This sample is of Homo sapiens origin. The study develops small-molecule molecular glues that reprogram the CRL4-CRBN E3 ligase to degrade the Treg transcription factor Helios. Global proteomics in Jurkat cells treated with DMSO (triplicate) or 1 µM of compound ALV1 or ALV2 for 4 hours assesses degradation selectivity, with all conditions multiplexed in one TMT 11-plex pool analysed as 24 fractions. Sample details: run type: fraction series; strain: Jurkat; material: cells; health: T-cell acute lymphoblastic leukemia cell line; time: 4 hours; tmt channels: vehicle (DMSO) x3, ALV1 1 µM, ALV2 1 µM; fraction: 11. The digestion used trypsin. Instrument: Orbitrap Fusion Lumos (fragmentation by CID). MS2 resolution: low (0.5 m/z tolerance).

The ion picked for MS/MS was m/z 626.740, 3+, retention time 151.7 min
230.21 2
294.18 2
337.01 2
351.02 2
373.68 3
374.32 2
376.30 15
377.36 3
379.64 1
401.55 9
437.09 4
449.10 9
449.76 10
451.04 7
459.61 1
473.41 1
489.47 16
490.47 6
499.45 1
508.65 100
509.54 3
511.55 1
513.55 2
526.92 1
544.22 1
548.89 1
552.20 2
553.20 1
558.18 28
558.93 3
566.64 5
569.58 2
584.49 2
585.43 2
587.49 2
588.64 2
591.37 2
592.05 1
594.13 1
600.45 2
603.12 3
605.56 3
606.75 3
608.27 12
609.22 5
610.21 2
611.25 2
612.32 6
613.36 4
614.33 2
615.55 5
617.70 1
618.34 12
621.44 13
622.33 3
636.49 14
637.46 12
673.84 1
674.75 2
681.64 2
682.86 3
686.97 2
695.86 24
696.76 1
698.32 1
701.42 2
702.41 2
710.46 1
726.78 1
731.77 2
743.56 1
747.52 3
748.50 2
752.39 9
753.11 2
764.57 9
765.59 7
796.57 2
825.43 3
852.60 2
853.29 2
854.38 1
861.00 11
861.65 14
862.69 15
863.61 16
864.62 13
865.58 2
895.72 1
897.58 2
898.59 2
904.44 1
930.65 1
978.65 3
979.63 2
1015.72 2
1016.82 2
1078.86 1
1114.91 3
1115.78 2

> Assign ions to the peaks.
376.30 -> y1, 489.47 -> y2, 636.49 -> y3, 764.57 -> y4, 863.61 -> y5, 978.65 -> y6, 401.55 -> b3^2, 1015.72 -> b5, 508.65 -> b5^2, 1114.91 -> b6, 558.18 -> b6^2, 695.86 -> b8^2, 752.39 -> b9^2, 747.52 -> y4-NH3, 377.36 -> y1 M+1, 490.47 -> y2 M+1, 979.63 -> y6 M+1

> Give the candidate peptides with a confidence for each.
- [TMT6plex]-K[TMT6plex]LTVDVQFLK[TMT6plex] (99%)

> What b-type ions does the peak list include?
b3, b5, b6, b8 and b9.

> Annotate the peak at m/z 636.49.
mz=636.49; ion=y3; description=the last 3 residues (FLK), charge 1+

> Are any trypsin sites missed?
The number of missed sites is 1: after K1.